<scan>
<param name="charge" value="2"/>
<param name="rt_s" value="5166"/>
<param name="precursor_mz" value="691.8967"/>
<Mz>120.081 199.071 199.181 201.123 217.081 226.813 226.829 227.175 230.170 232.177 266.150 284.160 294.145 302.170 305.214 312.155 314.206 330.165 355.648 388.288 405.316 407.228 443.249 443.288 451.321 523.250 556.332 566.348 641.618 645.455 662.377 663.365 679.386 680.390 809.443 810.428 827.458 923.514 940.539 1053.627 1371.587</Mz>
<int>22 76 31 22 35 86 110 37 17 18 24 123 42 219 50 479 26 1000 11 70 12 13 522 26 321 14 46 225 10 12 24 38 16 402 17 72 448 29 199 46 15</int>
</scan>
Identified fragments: y1 +K[+304.2071] = 451.321, y2 +D = 566.348, y3 +N = 680.390, y4 +F = 827.458, y5 +L = 940.539, y6 +L = 1053.627, b2 +[+42.0106]-SS = 217.081, b3 +L = 330.165, b4 +L = 443.249, b5 +L = 556.332, y3-H2O = 662.377, y3-NH3 = 663.365, y4-H2O = 809.443, y4-NH3 = 810.428, y5-NH3 = 923.514, b2-H2O = 199.071, b3-H2O = 312.155, a3 = 302.170, int LL-CO = 199.181, int SL = 201.123, int LL = 227.175, int SLL = 314.206, imm. F = 120.081, intact tag = 305.214
Proposed sequence: [+42.0106]-SSLLLFNDK[+304.2071]
Confidence: confident, 99%
Monoisotopic mass: 1381.7778 Da
Error: +0.8 ppm
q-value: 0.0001
Measured neutral mass: 1381.779 Da
Residues the ladder does not order: S1-S2

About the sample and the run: The proteins had been digested by trypsin. Acquisition was done on Orbitrap Fusion Lumos.